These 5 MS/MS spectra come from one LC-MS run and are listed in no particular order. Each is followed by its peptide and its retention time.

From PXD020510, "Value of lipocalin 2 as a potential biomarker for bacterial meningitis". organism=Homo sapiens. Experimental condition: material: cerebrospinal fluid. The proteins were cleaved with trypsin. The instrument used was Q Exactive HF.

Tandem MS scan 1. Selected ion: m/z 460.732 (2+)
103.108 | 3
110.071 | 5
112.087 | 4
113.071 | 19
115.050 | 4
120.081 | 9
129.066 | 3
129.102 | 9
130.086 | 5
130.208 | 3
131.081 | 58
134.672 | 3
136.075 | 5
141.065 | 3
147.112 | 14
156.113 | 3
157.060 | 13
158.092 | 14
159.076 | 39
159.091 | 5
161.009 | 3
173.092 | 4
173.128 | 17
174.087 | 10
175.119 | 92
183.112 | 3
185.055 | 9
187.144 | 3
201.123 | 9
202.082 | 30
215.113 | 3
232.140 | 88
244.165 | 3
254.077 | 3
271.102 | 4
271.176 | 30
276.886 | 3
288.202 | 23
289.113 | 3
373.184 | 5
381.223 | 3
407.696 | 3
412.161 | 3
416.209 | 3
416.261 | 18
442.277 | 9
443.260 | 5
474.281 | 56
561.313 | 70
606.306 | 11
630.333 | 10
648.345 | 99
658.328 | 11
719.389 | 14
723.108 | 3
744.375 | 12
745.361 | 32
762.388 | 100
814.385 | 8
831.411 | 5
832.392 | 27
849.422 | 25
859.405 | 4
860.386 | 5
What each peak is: 112.087 = imm(R-17) | 131.081 = a2 | 141.065 = b2-18 | 158.092 = y1-17 | 159.076 = b2 | 159.091 = imm(W) | 174.087 = SN-28 internal | 175.119 = y1 | 202.082 = SN internal | 271.102 = SNS-18 internal | 271.176 = y2-17 | 288.202 = y2 | 289.113 = SNS internal | 373.184 = y6-17^2+ | 416.209 = y7-18^2+ | 474.281 = y3 | 561.313 = y4 | 630.333 = y5-18 | 648.345 = y5 | 744.375 = y6-18 | 745.361 = y6-17 | 762.388 = y6 | 831.411 = y7-18 | 832.392 = y7-17 | 849.422 = y7
ID: ASNSSWLR
Assignment confidence: 99%
tR = 30.1 min

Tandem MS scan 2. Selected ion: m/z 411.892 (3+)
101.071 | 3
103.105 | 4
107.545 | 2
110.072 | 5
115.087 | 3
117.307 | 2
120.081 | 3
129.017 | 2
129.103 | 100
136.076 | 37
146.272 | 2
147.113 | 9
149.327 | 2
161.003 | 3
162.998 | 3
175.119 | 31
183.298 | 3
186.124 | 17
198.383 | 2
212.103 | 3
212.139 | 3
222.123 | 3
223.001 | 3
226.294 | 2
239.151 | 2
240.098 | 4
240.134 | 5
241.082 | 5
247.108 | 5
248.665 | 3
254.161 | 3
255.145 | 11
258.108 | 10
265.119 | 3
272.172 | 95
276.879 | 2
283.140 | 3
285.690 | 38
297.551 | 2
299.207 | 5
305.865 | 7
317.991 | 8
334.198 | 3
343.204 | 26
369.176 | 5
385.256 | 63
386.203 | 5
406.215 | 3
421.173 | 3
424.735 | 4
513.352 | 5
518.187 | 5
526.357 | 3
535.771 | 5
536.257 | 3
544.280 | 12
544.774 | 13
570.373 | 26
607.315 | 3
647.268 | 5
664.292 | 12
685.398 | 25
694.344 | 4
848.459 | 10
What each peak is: 101.071 = imm(Q) | 120.081 = b2-18^2+ | 136.076 = imm(Y) | 175.119 = y1 | 186.124 = GK internal | 239.151 = b2-18 | 240.098 = QE-18 internal | 240.134 = b2-17 | 248.665 = y4-17^2+ | 254.161 = y2-18 | 255.145 = y2-17 | 258.108 = QE internal | 272.172 = y2 | 285.690 = y5^2+ | 299.207 = GKI internal | 343.204 = y6^2+ | 369.176 = b3-17 | 385.256 = y3 | 386.203 = b3 | 406.215 = parent-17^3+ | 421.173 = QEY internal | 424.735 = y7^2+ | 513.352 = y4 | 544.280 = y9-18^2+ | 544.774 = y9-17^2+ | 570.373 = y5 | 647.268 = b5-17 | 664.292 = b5 | 685.398 = y6 | 848.459 = y7
ID: KQEYN(+0.98)GKIPR
Assignment confidence: 99%
tR = 21.5 min

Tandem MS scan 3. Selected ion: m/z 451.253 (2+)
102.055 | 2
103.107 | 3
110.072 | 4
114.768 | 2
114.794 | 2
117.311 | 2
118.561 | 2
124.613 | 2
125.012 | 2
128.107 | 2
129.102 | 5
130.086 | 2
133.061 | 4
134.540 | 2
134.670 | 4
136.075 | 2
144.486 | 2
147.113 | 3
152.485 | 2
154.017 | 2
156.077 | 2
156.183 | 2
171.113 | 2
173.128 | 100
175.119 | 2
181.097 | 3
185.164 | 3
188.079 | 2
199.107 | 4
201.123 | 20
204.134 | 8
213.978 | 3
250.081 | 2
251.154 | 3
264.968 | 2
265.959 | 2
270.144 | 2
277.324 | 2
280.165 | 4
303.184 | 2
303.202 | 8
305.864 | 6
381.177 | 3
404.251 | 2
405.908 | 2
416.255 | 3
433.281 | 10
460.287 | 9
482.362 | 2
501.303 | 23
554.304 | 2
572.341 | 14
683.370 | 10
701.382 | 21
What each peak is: 102.055 = imm(E) | 129.102 = y1-18 | 130.086 = y1-17 | 147.113 = y1 | 171.113 = PT-28 internal | 173.128 = a2 | 181.097 = PT-18 internal | 199.107 = PT internal | 201.123 = b2 | 204.134 = y2 | 251.154 = y5^2+ | 270.144 = APT internal | 303.202 = y3 | 404.251 = y4 | 501.303 = y5 | 572.341 = y6 | 683.370 = y7-18 | 701.382 = y7
ID: SLEAPTVGK
Assignment confidence: 99%
tR = 28.6 min

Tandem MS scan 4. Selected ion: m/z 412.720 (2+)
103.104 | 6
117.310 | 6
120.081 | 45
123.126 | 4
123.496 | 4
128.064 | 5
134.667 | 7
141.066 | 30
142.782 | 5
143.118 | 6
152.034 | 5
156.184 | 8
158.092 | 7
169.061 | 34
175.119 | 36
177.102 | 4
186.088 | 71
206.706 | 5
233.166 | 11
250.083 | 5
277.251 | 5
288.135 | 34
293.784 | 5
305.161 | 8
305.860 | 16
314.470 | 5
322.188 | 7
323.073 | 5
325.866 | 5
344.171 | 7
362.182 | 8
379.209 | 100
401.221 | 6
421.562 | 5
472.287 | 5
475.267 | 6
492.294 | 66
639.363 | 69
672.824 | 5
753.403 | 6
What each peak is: 120.081 = imm(F) | 158.092 = a2 | 169.061 = b2-17 | 175.119 = y1 | 186.088 = b2 | 305.161 = a3 | 322.188 = y2 | 362.182 = y3-17 | 379.209 = y3 | 475.267 = y4-17 | 492.294 = y4 | 639.363 = y5 | 753.403 = y6
ID: ANFLGFR
Assignment confidence: 90%
tR = 44.0 min

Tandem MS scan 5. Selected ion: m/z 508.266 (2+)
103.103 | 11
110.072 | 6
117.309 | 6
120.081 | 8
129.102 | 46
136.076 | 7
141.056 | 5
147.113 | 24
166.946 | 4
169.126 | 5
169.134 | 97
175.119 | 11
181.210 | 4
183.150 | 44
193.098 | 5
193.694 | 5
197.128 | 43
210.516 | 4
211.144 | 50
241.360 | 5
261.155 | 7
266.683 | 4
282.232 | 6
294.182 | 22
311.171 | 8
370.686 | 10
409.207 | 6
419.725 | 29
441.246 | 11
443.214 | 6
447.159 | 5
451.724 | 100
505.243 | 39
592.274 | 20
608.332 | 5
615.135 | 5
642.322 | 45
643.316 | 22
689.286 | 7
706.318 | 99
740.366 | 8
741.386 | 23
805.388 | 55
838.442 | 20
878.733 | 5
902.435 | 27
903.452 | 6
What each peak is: 129.102 = y1-18 | 147.113 = y1 | 169.134 = PV-28 internal | 183.150 = a2 | 197.128 = PV internal | 211.144 = b2 | 261.155 = y2 | 311.171 = PVN internal | 419.725 = y8-64^2+ | 441.246 = y4-64 | 443.214 = y8-17^2+ | 451.724 = y8^2+ | 505.243 = y4 | 592.274 = y5 | 642.322 = y6-64 | 689.286 = y6-17 | 706.318 = y6 | 741.386 = y7-64 | 805.388 = y7 | 838.442 = y8-64 | 902.435 = y8
ID: LPVNSPM(+15.99)NK
Assignment confidence: 95%
Other contenders: LPVNSP(+15.99)MNK (prob. 5%)
The peaks do not settle the modification site.
tR = 23.1 min